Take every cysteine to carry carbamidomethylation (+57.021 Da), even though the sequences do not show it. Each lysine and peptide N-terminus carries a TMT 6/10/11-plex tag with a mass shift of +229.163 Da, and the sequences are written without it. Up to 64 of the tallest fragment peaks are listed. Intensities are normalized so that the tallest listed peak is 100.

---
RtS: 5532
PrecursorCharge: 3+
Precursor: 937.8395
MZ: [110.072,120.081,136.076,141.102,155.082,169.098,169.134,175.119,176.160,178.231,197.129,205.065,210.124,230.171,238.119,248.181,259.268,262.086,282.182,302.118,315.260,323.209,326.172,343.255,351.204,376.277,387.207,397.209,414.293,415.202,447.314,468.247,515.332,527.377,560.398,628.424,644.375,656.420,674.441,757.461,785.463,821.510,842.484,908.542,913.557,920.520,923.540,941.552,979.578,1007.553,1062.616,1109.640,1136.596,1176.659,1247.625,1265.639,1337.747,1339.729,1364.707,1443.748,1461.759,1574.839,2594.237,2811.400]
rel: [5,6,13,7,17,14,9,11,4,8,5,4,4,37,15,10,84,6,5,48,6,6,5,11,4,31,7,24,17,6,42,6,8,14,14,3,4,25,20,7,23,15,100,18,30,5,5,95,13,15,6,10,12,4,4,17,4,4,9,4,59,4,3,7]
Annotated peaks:
y1: 376.28
y2: 447.31
y3: 560.40
y4: 674.44
y5: 821.51
y6: 908.54
y7: 979.58
b1: 343.26
b2: 414.29
b3: 527.38
b4: 656.42
b5: 785.46
b6: 842.48
b7: 941.55
b9: 1109.64
b11: 1337.75
y8-CH4SO: 1062.62
y9-CH4SO: 1176.66
y10-CH4SO: 1339.73
b7-H2O: 923.54
a1: 315.26
a4: 628.42
a7: 913.56
internal PA-CO: 141.10
internal PA: 169.10
internal VP-CO: 169.13
internal VP: 197.13
internal NM(+15.99): 262.09
internal PAI: 282.18
internal PAID: 397.21
internal PAIDA: 468.25
F immonium: 120.08
Y immonium: 136.08
whole tag: 230.17
Candidate peptides:
* IALEEGVPAIDAYNM(+15.99)ASFNIAK - 99%
Chemical formula: C121[13C]8H205N27[15N]2O38S
Theoretical neutral mass: 2810.4930 Da
Precursor mass error: +1.3 ppm
Share of listed intensity explained: 62%
Source protein: Putative adenine deaminase YerA (yerA, O34909)
Location: 301-322
Precursor neutral mass: 2810.497 Da
Residues the ladder does not order: P8-A9, I10-D11, A12-M15

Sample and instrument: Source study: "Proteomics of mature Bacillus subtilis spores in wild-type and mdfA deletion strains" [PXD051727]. The sample analysed here came from Bacillus subtilis PY79. The study asks how metabolic differentiation during sporulation, which depends on the mdfA (yjbA) gene, affects the proteome of mature Bacillus subtilis spores. Wild-type and mdfA deletion spores were labelled with two TMT10plex tags (129C and 130N), combined, and split into eight high-pH reversed-phase fractions. Recorded for this sample: strain: PY79; material: mature spores; extract: high pH reversed-phase peptide fraction; fraction: 5. The sample was digested using trypsin. These spectra were measured on Orbitrap Fusion.